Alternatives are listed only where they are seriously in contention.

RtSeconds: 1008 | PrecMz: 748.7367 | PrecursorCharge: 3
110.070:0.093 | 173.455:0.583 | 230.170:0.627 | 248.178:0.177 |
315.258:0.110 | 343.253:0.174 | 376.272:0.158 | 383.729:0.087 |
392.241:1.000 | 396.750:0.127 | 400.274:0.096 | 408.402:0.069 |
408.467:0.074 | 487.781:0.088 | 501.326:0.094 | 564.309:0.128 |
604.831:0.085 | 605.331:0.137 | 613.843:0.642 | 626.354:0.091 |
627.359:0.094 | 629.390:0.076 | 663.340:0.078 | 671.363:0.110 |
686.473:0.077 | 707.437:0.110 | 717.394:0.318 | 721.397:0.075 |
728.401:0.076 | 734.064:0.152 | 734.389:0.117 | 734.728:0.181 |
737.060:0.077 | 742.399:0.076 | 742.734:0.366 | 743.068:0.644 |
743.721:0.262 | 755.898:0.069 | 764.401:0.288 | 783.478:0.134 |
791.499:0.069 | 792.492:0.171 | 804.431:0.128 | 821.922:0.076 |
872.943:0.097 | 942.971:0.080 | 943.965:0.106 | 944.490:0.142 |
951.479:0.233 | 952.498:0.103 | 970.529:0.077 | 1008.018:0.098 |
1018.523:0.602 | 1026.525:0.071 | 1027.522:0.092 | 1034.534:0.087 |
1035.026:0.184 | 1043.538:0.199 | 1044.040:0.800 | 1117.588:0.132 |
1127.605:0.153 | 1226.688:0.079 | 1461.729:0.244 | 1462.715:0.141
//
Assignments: 376.272 is y1+ | 783.478 is y4+ | 392.241 is y4++ | 1127.605 is y8+ | 564.309 is y8++ | 1226.688 is y9+ | 613.843 is y9++ | 671.363 is y10++ | 764.401 is y12++ | 821.922 is y13++ | 951.479 is y16++ | 343.253 is b1+ | 400.274 is b2+ | 501.326 is b3+ | 717.394 is b5+ | 804.431 is b6+ | 1018.523 is b8+ | 1117.588 is b9+ | 1461.729 is b13+ | 629.390 is y3-NH3+ | 383.729 is y4-NH3++ | 952.498 is y6-NH3+ | 604.831 is y9-H2O++ | 605.331 is y9-NH3++ | 755.898 is y12-NH3++ | 942.971 is y16-NH3++ | 315.258 is a1+ | 742.734 is precursor-H2O+++ | 743.068 is precursor-NH3+++ | 110.070 is imm H | 230.170 is cleaved tag
Candidate: [+229.1629]-LGTTDSVDVGTADHNRK[+229.1629] (prob. 99%)
Calculated mass: 2243.1912 Da; Precursor mass error: -1.3 ppm; Bond coverage: 11 of 16; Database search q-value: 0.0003

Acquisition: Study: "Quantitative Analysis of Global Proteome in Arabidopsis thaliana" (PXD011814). Species of origin: Arabidopsis thaliana. Conditions of this sample: material: seedling. Digestion enzyme: trypsin. MS/MS on Q Exactive, fragmentation by HCD.